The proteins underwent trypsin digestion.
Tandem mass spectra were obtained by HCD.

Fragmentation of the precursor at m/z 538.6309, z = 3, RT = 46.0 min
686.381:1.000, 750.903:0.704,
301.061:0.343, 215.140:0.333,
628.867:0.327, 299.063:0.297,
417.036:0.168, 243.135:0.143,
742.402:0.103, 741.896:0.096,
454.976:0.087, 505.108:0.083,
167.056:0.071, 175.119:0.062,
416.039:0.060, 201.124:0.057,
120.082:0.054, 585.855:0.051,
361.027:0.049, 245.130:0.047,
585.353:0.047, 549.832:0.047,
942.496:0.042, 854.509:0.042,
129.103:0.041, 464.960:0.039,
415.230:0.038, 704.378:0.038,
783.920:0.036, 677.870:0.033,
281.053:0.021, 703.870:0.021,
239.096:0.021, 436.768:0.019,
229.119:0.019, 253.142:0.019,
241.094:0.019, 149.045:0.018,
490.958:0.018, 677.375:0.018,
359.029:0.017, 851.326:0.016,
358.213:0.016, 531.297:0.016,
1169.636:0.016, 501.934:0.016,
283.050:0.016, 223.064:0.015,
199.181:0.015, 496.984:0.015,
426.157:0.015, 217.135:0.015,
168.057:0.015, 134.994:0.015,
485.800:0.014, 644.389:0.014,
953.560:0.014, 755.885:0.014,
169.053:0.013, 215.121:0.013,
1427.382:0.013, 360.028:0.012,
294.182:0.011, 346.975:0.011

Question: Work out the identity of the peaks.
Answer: 175.119 [y1] | 215.140 [a2] | 243.135 [b2] | 485.800 [y8^2] | 549.832 [y9^2] | 585.353 [y10^2] | 585.855 [y10^2+i] | 628.867 [y11^2] | 644.389 [y5] | 677.375 [y12-H2O^2] | 677.870 [y12-NH3^2] | 686.381 [y12^2] | 741.896 [y13-H2O^2] | 742.402 [y13-H2O^2+i] | 750.903 [y13^2] | 854.509 [y7-NH3]

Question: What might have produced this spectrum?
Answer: IEDSAQVARLWGIR (very high, 99%)

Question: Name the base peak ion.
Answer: The ion y12^2 accounts for m/z 686.381: the last 12 residues (DSAQVARLWGIR), charge 2+.

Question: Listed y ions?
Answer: y1, y5, y8, y9, y10, y11, y12 and y13.